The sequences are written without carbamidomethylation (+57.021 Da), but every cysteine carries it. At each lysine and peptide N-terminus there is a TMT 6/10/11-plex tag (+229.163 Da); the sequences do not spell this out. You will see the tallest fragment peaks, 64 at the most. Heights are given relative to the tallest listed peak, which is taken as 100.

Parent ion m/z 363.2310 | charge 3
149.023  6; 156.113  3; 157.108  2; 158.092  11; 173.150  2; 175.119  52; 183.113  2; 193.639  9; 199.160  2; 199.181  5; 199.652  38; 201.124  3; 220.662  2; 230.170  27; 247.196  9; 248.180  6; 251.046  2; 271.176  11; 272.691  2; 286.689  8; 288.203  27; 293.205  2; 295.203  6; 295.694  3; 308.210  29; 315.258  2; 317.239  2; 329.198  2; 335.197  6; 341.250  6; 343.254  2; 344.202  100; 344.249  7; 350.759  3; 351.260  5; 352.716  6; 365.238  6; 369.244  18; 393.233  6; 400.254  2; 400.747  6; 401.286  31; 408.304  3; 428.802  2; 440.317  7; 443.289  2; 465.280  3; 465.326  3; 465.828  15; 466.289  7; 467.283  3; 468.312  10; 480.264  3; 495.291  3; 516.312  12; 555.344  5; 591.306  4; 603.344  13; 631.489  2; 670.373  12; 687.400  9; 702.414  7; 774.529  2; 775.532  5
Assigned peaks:
y1-18 157.108
y1-17 158.092
y1 175.119
b1^2+ 193.639
whole tag 230.170
y2-17 271.176
b3^2+ 286.689
y2 288.203
b4-18^2+ 335.197
b4^2+ 344.202
b5^2+ 400.747
y3 401.286
b2-17 468.312
y4 516.312
b3-17 555.344
y5 603.344
b4-17 670.373
b4 687.400
y6 702.414
First choice: RVSDILR [very high]
Mass error: -0.1 ppm
Share of listed intensity explained: 59%
Bonds covered: 6 of 6
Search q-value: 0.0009
Protein: U3 small nucleolar ribonucleoprotein protein IMP4 (IMP4, Q96G21)
Location: 198-204
Precursor neutral mass: 1086.671 Da
Residues the ladder does not order: none

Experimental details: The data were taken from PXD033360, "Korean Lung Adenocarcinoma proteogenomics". The material is from Homo sapiens. The peptides come from proteins digested with trypsin. MS instrument: Q Exactive | fragmentation: HCD.